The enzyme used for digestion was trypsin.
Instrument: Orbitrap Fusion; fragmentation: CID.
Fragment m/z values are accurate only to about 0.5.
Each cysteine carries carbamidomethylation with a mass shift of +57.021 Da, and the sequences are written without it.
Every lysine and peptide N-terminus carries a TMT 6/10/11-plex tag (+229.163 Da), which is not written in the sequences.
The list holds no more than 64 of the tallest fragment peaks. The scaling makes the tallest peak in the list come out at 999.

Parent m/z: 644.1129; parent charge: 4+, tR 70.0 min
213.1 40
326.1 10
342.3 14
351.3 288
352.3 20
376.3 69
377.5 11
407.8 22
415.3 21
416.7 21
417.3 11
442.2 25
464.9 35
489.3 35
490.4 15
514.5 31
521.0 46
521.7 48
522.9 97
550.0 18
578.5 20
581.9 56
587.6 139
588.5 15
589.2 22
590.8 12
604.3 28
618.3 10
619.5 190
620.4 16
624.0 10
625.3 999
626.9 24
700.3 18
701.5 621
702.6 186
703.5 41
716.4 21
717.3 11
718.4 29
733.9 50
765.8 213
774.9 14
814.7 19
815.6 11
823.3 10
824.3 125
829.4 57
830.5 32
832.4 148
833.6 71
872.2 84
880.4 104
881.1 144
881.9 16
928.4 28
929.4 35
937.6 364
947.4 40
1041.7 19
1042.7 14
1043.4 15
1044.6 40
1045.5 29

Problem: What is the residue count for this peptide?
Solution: 19 residues in total.

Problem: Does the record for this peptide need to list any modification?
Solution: No reportable modification.

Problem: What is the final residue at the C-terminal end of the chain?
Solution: Lysine [K].

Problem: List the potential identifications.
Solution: IVFENPDPSDGFVLIPDLK, near certain

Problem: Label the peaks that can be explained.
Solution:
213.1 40 none
326.1 10 none
342.3 14 none
351.3 288 y4^2+
352.3 20 none
376.3 69 y1
377.5 11 none
407.8 22 none
415.3 21 none
416.7 21 none
417.3 11 none
442.2 25 b2
464.9 35 none
489.3 35 y2
490.4 15 y2 13C
514.5 31 none
521.0 46 none
521.7 48 none
522.9 97 b7^2+
550.0 18 none
578.5 20 none
581.9 56 none
587.6 139 y8^2+
588.5 15 none
589.2 22 b3
590.8 12 none
604.3 28 y3
618.3 10 none
619.5 190 none
620.4 16 none
624.0 10 none
625.3 999 none
626.9 24 none
700.3 18 none
701.5 621 y4
702.6 186 y4 13C
703.5 41 none
716.4 21 none
717.3 11 none
718.4 29 b4
733.9 50 none
765.8 213 y12^2+ or b12-18^2+
774.9 14 none
814.7 19 none
815.6 11 none
823.3 10 none
824.3 125 b13^2+
829.4 57 none
830.5 32 none
832.4 148 b5
833.6 71 b5 13C
872.2 84 none
880.4 104 b14^2+
881.1 144 none
881.9 16 none
928.4 28 none
929.4 35 b6
937.6 364 none
947.4 40 none
1041.7 19 none
1042.7 14 none
1043.4 15 none
1044.6 40 b7
1045.5 29 b7 13C

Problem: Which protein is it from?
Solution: m7GpppX diphosphatase (DCPS, Q96C86), residues 189 to 207.